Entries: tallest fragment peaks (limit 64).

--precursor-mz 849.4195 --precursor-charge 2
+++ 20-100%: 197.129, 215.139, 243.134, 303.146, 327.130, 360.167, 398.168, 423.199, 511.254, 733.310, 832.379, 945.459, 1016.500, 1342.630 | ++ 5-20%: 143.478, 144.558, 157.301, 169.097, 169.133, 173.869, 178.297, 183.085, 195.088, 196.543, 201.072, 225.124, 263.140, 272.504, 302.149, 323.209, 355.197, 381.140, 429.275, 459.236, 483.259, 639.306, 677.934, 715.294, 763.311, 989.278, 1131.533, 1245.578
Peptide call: ELLPNDAIVC[Carbamidomethyl]NVGHF, near certain
Formula: C75H116N20O23S
Calculated mass: 1696.8243 Da
Mass error: +0.1 ppm
Intensity explained: 70%
Bond coverage: 11 of 14
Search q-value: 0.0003
Organism: Caenorhabditis elegans
Observed mass: 1696.824 Da
Order taken from the database: E1-L2, C10-N11, H14-F15
Ion assignments:
ion	m/z
int. GH	195.088
a2	215.139
b2-H2O	225.124
b2	243.134
y2	303.146
int. PND	327.130
y3	360.167
int. PNDA	398.168
y4	459.236
int. PNDAI	511.254
y6	733.310
y7	832.379
y8	945.459
y9	1016.500
y10	1131.533
y11	1245.578
y12	1342.630

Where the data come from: The specimen is from Caenorhabditis elegans. Recorded for this sample: strain: syp-4::ha(ie29); gfp::cosa-1(meIs8); genotype: HA-tagged SYP-4, GFP-tagged COSA-1; material: meiotic nuclei from germline; time: young adult (48 hours after L1); medium: peptone-enriched nematode growth medium with E. coli OP50; treatment: bait: anti-HA antibody (SYP-4::HA); extract: anti-HA immunoprecipitation, in-gel digestion. Digestion protease: chymotrypsin.